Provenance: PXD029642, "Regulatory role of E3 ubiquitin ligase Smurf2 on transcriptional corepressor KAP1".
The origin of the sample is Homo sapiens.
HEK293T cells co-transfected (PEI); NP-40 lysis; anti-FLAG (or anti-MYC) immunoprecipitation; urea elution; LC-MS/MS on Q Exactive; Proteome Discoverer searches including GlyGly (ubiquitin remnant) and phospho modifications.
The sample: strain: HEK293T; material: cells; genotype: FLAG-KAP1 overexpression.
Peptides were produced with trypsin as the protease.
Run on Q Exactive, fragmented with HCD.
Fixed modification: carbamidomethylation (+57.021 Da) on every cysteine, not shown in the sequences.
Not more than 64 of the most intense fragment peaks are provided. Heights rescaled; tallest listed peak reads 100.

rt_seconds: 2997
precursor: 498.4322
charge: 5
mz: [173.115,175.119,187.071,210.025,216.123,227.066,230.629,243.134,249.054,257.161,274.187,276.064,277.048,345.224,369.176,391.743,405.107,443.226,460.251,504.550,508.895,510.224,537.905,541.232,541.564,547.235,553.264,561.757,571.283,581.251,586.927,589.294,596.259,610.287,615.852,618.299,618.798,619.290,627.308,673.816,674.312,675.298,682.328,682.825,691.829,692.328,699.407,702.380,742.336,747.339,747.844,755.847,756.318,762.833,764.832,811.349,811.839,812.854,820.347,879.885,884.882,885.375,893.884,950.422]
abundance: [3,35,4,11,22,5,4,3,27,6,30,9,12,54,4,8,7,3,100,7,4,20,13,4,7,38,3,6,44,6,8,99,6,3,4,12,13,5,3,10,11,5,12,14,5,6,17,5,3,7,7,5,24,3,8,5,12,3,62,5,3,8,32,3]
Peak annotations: y3²⁺ 173.12, y1 175.12, int(DA) 187.07, y4²⁺ 230.63, int(Q[Deamidated]L) 243.13, y2-NH3 257.16, y2 274.19, b2 276.06, y3 345.22, b3 405.11, y4-NH3 443.23, y4 460.25, b12³⁺ 504.55, b13³⁺ 547.24, y5-H2O 571.28, y5 589.29, b14³⁺ 596.26, y6 702.38, b12²⁺ 756.32, b13-H2O²⁺ 811.35, b13-NH3²⁺ 811.84, b13²⁺ 820.35, b14-H2O²⁺ 884.88, b14-NH3²⁺ 885.38, b14²⁺ 893.88, b15²⁺ 950.42
Sequence: DCQ[Deamidated]LNAHKDHQYQFLEDAVR (confidence 0.75); or DCQLN[Deamidated]AHKDHQYQFLEDAVR (confidence 0.10); or DCQLNAHKDHQ[Deamidated]YQFLEDAVR (confidence 0.05)
Too few site-determining ions to place the modification firmly.
Species: Homo sapiens | Neutral mass: 2487.125 Da